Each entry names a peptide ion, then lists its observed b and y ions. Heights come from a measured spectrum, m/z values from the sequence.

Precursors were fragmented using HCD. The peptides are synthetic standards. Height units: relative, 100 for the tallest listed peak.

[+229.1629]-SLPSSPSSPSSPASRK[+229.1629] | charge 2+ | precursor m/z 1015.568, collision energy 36
317.202 82 b1
376.276 16 y1
430.286 100 b2
527.339 4 b3
529.811 3 y8(2+)
532.377 2 y2
573.327 2 y9(2+)
614.371 18 b4
619.409 3 y3
665.370 15 y11(2+)
690.446 1 y4
701.403 29 b5
708.886 5 y12(2+)
752.402 2 y13(2+)
787.499 14 y5
800.928 48 y14(2+)
827.934 9 b15(2+)
857.470 19 y15(2+)
874.531 6 y6
885.488 6 b7
972.520 15 b8
1058.616 30 y8
1145.648 9 y9
1156.605 2 b10
1232.680 6 y10
1243.637 13 b11
1329.732 53 y11
1416.764 12 y12
1498.759 1 b14
1503.797 8 y13
1600.849 83 y14
1654.860 2 b15
1713.933 8 y15

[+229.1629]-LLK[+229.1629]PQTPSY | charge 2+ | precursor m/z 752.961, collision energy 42
182.081 6 y1
269.113 24 y2
343.254 100 b1
366.166 37 y3
455.828 4 b4(2+)
456.338 95 b2
467.214 16 y4
519.857 75 b5(2+)
570.381 24 b6(2+)
595.272 2 y5
662.424 4 b8(2+)
692.325 10 y6
813.596 47 b3
1038.708 12 b5
1049.583 8 y7
1139.755 2 b6
1162.667 3 y8

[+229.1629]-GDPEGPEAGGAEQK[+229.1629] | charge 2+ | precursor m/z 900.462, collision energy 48
287.192 17 b1
376.276 14 y1
402.219 100 b2
499.271 4 b3
504.334 8 y2
628.314 11 b4
633.377 4 y3
685.335 6 b5
704.414 2 y4
761.435 3 y5
782.388 1 b6
818.457 5 y6
889.494 3 y7
911.431 4 b7
1039.489 1 b9
1096.511 1 b10
1172.611 1 y10

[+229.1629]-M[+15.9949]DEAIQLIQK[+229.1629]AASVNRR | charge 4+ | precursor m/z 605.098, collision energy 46
166.114 1 y2(2+)
175.119 100 y1
272.669 1 y4(2+)
316.185 3 y5(2+)
331.220 7 y2
351.704 1 y6(2+)
377.206 8 b1
387.222 2 y7(2+)
420.256 4 y9(3+)
445.263 3 y3
457.951 4 y10(3+)
492.233 27 b2
495.646 2 y11(3+)
538.332 3 y12(3+)
544.331 2 y4
565.851 7 y8(2+)
576.026 2 y13(3+)
599.706 1 y14(3+)
621.275 51 b3
629.881 15 y9(2+)
631.363 6 y5
642.720 1 y15(3+)
681.062 1 y16(3+)
686.423 18 y10(2+)
692.312 78 b4
702.401 4 y6
742.965 12 y11(2+)
773.438 5 y7
805.396 20 b5
806.994 9 y12(2+)
863.536 2 y13(2+)
933.455 9 b6
1046.539 1 b7

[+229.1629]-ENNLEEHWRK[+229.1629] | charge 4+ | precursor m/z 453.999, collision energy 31
266.692 1 y2(2+)
285.843 2 y4(3+)
328.857 1 y5(3+)
359.213 11 b1
359.732 8 y3(2+)
376.276 10 y1
409.566 3 y7(3+)
428.261 21 y4(2+)
447.581 2 y8(3+)
473.256 31 b2
492.782 51 y5(2+)
557.304 100 y6(2+)
587.299 54 b3
613.846 17 y7(2+)
670.867 2 y8(2+)
700.383 5 b4
829.425 2 b5
958.468 2 b6

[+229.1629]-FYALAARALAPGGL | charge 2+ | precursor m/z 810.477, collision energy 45
132.102 10 y1
189.123 8 y2
246.145 10 y3
343.198 70 y4
377.239 92 b1
414.235 13 y5
511.803 19 b7(2+)
540.302 71 b2
547.321 9 b8(2+)
611.339 100 b3
724.423 87 b4
754.457 8 y8
795.460 62 b5
825.494 8 y9
866.497 26 b6
896.531 21 y10
1009.615 8 y11
1022.598 5 b7
1080.652 14 y12
1093.636 5 b8
1243.716 11 y13

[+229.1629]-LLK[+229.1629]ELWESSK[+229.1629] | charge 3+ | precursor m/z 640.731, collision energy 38
343.254 32 b1
376.276 20 y1
407.302 20 b3(2+)
456.338 17 b2
463.308 24 y2
471.823 100 b4(2+)
528.365 86 b5(2+)
550.340 66 y3
621.405 41 b6(2+)
679.382 53 y4
685.926 44 b7(2+)
729.442 12 b8(2+)
732.927 15 y8(2+)
772.958 5 b9(2+)
789.469 28 y9(2+)
813.596 2 b3
865.462 37 y5
942.639 5 b4
978.546 15 y6
1055.723 4 b5
1107.588 6 y7
1370.845 2 b7

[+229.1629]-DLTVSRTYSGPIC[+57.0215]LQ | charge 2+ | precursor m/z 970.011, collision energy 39
147.076 44 y1
260.160 15 y2
345.197 100 b1
420.191 8 y3
458.281 23 b2
501.793 3 b7(2+)
559.329 31 b3
583.324 1 b8(2+)
626.840 5 b9(2+)
655.351 16 b10(2+)
658.397 25 b4
687.349 2 y6
703.878 23 b11(2+)
745.429 12 b5
760.420 12 b12(2+)
840.435 13 b13(2+)
896.977 2 b14(2+)
901.530 3 b6
1002.578 1 b7
1194.594 2 y10
1252.673 3 b9
1309.695 6 b10
1380.694 3 y12
1406.748 1 b11
1481.742 4 y13
1594.826 7 y14

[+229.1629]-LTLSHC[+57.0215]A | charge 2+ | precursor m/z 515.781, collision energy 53
250.086 10 y2
343.254 68 b1
387.145 2 y3
444.302 100 b2
557.386 33 b3
644.418 14 b4

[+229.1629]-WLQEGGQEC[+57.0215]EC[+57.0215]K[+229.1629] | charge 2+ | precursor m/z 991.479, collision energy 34
376.276 35 y1
416.250 100 b1
529.334 69 b2
536.306 44 y2
657.392 46 b3
665.349 16 y3
783.858 1 y11(2+)
786.435 45 b4
825.380 29 y4
843.456 12 b5
900.478 10 b6
954.422 17 y5
1028.536 11 b7
1082.481 5 y6
1139.502 14 y7
1157.579 13 b8
1196.524 45 y8
1317.609 4 b9
1325.566 24 y9
1446.652 7 b10
1453.625 17 y10
1566.709 14 y11
1606.683 3 b11

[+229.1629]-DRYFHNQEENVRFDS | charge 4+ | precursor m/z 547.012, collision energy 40
106.050 10 y1
221.077 4 y2
251.153 10 b2(2+)
316.835 10 b5(3+)
332.684 5 b3(2+)
345.197 9 b1
354.849 42 b6(3+)
368.145 2 y3
397.535 19 b7(3+)
406.219 20 b4(2+)
440.549 6 b8(3+)
474.748 100 b5(2+)
524.246 24 y4
531.770 76 b6(2+)
595.799 25 b7(2+)
606.634 2 b12(3+)
623.315 19 y5
660.320 14 b8(2+)
693.999 2 b14(3+)
724.841 7 b9(2+)
737.358 33 y6
781.863 7 b10(2+)
811.430 8 b4
831.397 3 b11(2+)
866.400 22 y7
948.489 2 b5
995.443 11 y8

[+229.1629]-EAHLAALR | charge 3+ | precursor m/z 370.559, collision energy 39
175.119 56 y1
272.184 4 y5(2+)
284.158 15 b3(2+)
288.203 5 y2
340.700 4 b4(2+)
359.213 88 b1
376.232 2 y7(2+)
430.250 100 b2
543.361 22 y5
567.309 20 b3